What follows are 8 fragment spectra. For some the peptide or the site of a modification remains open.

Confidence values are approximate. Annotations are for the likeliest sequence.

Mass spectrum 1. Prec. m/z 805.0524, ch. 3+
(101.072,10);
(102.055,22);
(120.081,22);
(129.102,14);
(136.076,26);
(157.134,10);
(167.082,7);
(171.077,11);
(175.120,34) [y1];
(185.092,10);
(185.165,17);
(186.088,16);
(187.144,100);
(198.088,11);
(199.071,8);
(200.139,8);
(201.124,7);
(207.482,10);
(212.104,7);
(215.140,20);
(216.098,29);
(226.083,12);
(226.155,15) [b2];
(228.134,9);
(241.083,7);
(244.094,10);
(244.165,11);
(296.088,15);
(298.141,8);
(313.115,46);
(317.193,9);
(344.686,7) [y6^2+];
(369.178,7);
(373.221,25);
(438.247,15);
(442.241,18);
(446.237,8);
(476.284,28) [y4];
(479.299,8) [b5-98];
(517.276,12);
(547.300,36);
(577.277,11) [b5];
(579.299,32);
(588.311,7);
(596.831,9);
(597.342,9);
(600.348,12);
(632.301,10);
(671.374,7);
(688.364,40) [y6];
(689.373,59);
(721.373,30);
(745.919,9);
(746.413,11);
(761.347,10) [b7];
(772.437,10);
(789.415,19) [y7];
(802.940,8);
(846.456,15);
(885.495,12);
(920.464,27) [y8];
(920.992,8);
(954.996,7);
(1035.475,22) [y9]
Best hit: KPS[+79.9663]IAPSTTSTNLDMTPDSLTR - fairly high, 85% or other - very low, 15%
Formula: C97H166N27O40PS
Calculated mass: 2412.1244 Da

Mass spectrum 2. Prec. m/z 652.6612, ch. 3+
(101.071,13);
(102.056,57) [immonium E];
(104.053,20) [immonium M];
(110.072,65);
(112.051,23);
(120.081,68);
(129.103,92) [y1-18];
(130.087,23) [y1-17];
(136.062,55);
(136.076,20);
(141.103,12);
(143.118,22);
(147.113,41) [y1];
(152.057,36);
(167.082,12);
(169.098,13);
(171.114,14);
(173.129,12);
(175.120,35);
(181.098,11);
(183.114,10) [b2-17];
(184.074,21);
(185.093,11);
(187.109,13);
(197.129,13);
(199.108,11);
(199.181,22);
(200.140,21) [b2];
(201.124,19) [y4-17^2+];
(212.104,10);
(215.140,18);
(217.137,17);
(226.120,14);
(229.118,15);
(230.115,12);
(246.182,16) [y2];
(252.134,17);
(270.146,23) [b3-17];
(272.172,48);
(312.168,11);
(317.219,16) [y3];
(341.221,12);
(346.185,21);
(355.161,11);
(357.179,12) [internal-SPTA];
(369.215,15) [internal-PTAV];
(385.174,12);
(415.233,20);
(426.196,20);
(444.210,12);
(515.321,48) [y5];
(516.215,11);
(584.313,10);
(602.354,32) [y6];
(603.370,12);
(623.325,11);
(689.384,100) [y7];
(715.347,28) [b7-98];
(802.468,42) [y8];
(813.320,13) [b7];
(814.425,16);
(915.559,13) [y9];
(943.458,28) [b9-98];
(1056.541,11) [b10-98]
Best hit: AKSLS[+79.9663]DMVELISSPTAVK - low, 60% or AKS[+79.9663]LSDMVELISSPTAVK - low, 40%
Same sequence; the site is what is uncertain.

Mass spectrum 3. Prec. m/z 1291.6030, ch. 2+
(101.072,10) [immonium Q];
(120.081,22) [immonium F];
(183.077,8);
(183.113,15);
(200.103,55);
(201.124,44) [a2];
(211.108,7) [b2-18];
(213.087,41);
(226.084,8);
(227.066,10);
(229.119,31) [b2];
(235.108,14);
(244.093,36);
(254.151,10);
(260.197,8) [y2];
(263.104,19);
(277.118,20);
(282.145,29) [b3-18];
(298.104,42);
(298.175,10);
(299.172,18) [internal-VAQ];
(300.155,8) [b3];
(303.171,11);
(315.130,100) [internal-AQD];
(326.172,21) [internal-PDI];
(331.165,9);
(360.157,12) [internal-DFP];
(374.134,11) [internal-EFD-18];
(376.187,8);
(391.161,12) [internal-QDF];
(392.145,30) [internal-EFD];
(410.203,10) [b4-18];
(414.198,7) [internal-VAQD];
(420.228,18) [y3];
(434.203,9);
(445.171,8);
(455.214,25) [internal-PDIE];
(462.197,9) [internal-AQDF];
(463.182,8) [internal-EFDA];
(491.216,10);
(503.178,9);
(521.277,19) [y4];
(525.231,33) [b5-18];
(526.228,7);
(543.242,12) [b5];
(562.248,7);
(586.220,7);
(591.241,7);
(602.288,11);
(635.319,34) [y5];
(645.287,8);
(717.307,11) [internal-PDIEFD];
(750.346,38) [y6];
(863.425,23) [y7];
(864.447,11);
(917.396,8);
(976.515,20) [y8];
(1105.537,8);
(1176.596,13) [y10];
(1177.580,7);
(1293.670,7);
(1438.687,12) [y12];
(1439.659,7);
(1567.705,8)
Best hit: EVAQDFPDIEFDAELLDNTC[+57.0215]LK - high, 99%
Formula: C113H172N26O41S
Calculated mass: 2581.1894 Da

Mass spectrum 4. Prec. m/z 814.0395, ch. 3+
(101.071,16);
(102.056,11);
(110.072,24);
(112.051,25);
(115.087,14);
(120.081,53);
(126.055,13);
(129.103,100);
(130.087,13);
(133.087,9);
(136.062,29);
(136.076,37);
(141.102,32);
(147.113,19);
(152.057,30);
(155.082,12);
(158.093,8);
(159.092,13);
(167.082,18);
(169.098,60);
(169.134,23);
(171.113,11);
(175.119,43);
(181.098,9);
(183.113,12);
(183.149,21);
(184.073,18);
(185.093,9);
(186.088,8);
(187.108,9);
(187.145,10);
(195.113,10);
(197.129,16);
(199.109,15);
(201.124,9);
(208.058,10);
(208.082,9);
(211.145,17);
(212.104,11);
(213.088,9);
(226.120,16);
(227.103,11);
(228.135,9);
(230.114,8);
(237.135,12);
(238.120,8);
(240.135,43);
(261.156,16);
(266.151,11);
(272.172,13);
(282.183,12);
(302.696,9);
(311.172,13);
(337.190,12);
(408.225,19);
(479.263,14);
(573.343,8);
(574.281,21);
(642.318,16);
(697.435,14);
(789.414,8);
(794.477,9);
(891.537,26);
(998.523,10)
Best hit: unknown

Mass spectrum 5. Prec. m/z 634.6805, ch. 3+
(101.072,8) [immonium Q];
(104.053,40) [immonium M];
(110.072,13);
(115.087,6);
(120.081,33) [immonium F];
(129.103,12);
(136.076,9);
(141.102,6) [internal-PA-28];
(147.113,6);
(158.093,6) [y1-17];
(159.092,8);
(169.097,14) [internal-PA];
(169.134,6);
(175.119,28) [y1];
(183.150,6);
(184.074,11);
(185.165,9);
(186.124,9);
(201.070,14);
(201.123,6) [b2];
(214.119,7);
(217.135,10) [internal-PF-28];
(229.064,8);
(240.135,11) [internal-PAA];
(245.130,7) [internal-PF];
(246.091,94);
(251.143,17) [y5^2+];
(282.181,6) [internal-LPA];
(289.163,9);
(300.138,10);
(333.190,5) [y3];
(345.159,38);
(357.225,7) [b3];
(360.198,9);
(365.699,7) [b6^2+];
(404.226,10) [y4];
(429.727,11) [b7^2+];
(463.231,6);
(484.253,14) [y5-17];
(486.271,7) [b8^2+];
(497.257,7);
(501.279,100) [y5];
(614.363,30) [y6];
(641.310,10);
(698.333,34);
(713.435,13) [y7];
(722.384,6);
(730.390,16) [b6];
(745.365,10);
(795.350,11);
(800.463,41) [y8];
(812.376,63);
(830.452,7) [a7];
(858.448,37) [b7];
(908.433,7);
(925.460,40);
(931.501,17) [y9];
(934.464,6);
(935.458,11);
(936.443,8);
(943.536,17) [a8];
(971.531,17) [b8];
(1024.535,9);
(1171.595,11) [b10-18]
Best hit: ISRPFEQLMSVLPAASR - high, 99%
Formula: C84H140N24O24S
Calculated mass: 1901.0193 Da

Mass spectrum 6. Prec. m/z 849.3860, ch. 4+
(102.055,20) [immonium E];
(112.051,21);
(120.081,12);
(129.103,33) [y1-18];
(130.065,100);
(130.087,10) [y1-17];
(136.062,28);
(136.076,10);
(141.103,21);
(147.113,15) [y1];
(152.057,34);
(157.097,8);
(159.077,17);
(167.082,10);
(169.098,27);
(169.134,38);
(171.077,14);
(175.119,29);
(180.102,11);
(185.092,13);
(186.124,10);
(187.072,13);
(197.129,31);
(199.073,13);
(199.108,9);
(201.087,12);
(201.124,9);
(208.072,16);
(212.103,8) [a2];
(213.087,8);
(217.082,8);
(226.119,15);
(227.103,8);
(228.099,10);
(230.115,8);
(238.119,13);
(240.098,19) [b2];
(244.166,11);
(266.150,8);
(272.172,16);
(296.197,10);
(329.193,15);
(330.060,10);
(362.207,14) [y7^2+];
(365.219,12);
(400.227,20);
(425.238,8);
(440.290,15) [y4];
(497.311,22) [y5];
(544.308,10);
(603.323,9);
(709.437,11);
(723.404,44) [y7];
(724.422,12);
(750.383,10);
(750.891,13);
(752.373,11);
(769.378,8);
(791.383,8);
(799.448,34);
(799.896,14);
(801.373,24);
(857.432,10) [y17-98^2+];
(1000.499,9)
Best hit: [-17.0265]-QQETNGEKAESETPAPVVEAEES[+79.9663]PAPEGPPVK - very low, 30% or [-17.0265]-QQETNGEKAESET[+79.9663]PAPVVEAEESPAPEGPPVK - very low, 15% or [-17.0265]-QQETNGEKAES[+79.9663]ETPAPVVEAEESPAPEGPPVK - very low, 10% or other - low, 45%
Same sequence; the site is what is uncertain.

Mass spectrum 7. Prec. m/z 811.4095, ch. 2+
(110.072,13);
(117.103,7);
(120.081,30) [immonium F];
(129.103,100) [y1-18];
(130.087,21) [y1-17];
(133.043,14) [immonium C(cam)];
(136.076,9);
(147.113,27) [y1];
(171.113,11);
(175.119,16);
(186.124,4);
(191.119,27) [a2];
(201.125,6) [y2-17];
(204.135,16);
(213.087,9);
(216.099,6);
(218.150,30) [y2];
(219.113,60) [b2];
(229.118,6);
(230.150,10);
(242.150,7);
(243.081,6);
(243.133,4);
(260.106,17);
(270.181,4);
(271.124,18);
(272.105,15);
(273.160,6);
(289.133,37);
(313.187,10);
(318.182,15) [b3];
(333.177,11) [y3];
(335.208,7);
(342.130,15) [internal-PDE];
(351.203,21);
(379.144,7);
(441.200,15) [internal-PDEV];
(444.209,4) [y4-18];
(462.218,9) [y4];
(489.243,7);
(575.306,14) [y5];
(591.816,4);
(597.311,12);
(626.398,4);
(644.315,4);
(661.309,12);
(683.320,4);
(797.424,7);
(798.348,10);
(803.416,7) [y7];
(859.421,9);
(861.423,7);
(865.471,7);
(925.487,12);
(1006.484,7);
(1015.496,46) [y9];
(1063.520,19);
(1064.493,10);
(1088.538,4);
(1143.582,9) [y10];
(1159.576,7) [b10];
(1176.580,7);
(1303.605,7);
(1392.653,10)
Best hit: FAVC[+57.0215]KPDEVLEDAK picked at isotope +1 - fairly high, 90%
Formula: C71H113N17O24S
Calculated mass: 1619.7865 Da

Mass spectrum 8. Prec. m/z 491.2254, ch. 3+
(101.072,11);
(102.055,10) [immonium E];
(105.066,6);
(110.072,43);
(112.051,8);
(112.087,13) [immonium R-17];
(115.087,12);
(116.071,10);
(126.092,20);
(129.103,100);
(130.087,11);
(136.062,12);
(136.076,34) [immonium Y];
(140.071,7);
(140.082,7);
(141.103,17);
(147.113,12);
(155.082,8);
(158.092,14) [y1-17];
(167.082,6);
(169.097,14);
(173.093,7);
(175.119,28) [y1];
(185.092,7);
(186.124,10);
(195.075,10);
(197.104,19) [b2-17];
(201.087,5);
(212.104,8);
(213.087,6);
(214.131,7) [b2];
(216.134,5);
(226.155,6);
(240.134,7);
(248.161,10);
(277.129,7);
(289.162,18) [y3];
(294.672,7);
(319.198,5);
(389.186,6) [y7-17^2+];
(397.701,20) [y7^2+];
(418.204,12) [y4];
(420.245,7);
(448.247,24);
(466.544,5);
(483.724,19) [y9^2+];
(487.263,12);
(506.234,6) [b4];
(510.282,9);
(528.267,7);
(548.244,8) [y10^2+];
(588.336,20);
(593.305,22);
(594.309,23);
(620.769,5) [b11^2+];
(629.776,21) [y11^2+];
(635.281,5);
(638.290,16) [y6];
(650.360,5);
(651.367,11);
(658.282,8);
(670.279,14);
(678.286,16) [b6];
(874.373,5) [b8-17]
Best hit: GRYEGDRGYEGGR - high, 99%
Formula: C60H90N22O22
Calculated mass: 1470.6600 Da

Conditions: Derived from Neurospora crassa. Enzyme: trypsin. Measurements were performed with Q Exactive as the instrument.